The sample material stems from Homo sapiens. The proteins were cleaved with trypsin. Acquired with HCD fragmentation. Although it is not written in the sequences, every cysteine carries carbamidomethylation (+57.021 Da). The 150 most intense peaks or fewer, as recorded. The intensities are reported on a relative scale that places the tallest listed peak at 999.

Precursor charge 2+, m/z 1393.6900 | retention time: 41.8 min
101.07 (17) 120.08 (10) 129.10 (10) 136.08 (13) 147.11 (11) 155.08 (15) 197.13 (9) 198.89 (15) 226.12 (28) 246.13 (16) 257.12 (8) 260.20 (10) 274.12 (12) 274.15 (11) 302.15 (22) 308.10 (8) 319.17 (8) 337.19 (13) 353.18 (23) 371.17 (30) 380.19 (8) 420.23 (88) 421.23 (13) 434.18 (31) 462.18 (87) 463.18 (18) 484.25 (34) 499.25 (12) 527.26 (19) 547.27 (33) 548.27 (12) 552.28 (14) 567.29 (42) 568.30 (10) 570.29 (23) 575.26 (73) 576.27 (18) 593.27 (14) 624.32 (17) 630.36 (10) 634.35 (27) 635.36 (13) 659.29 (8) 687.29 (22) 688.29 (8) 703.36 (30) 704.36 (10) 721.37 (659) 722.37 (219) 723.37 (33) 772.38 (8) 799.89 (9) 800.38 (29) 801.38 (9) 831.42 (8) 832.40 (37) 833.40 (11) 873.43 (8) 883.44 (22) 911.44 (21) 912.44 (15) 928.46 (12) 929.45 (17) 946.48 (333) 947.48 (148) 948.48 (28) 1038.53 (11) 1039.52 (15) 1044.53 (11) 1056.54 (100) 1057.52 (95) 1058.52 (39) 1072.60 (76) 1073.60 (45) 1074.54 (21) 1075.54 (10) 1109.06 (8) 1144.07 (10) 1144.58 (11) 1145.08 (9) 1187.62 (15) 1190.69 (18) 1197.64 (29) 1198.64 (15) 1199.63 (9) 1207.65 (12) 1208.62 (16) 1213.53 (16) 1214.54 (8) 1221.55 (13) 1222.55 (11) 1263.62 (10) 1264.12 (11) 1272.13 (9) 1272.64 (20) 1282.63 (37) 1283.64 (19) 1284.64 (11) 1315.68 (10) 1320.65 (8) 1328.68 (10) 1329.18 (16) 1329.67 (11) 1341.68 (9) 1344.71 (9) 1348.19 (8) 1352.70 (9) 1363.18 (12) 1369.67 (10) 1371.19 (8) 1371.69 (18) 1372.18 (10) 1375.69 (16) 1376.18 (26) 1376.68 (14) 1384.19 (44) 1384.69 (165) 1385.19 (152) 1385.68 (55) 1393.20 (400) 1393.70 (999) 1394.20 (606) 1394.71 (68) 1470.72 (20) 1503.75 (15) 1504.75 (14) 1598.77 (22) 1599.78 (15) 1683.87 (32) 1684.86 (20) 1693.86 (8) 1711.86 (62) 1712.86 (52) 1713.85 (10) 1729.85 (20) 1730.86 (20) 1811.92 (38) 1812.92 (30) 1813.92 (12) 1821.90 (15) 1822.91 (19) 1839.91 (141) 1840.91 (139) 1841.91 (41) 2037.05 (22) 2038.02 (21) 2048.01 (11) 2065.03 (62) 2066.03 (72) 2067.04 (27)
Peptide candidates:
  ELQQAQTTRPESTQIQPQPGFCIK as its M+1 isotope: 90%
Modified residues: only the fixed ones
Chemical formula: C119H193N35O40S
Backbone bonds with an ion: 18 of 23
From protein: PIH1 domain-containing protein 1 (PIH1D1, Q9NWS0)
Protein positions: 34-57
Organism: Homo sapiens
Residues the ladder does not order: T7-R9, P10-E11, P17-Q18
Identified fragments: Q immonium (101.07); F immonium (120.08); y1-H2O (129.10); y1 (147.11); internal-PG (155.08); internal-QP (226.12); internal-CI-CO (246.13); internal-QQ (257.12); y2 (260.20); internal-CI (274.12); internal-PGF (302.15); internal-FC (308.10); b3-H2O (353.18); internal-PQPG (380.19); y3 (420.23); y3+i (421.23); internal-PGFC (462.18); internal-PGFC+i (463.18); b4 (499.25); internal-PQPGF (527.26); b5-H2O (552.28); y4 (567.29); y4+i (568.30); b5 (570.29); internal-PGFCI (575.26); internal-PGFCI+i (576.27); y5 (624.32); internal-PQPGFC (687.29); internal-PQPGFC+i (688.29); y6 (721.37); y6+i (722.37); y6+2i (723.37); b14^2 (799.89); y7-NH3 (832.40); y7-NH3+i (833.40); y8-NH3 (929.45); y8 (946.48); y8+i (947.48); y8+2i (948.48); b9-H2O (1038.53); b9-NH3 (1039.52); y18^2 (1044.53); b9 (1056.54); y9-NH3 (1057.52); y9-NH3+i (1058.52); y9 (1074.54); y9+i (1075.54); y20^2 (1144.07); y20^2+i (1144.58); y20^2+2i (1145.08); y10 (1187.62); b22^2 (1263.62); b22^2+i (1264.12); y22^2 (1272.13); y22^2+i (1272.64); b11 (1282.63); b11+i (1283.64); y11 (1315.68); y23^2 (1328.68); y23^2+i (1329.18); y23^2+2i (1329.67); a12 (1341.68); b12 (1369.67); precursor-H2O^2 (1384.19); precursor-NH3^2 (1384.69); precursor-NH3^2+i (1385.19); precursor-NH3^2+2i (1385.68); precursor^2 (1393.20); precursor^2+i (1393.70); precursor^2+2i (1394.20); precursor^2+3i (1394.71); b13 (1470.72); y13 (1503.75); y13+i (1504.75); b14 (1598.77); b14+i (1599.78); a15 (1683.87); a15+i (1684.86); b15-H2O (1693.86); b15 (1711.86); b15+i (1712.86); b15+2i (1713.85); y15 (1729.85); y15+i (1730.86); a16 (1811.92); a16+i (1812.92); a16+2i (1813.92); b16-H2O (1821.90); b16-H2O+i (1822.91); b16 (1839.91); b16+i (1840.91); b16+2i (1841.91); b18-NH3 (2048.01); b18 (2065.03); b18+i (2066.03); b18+2i (2067.04)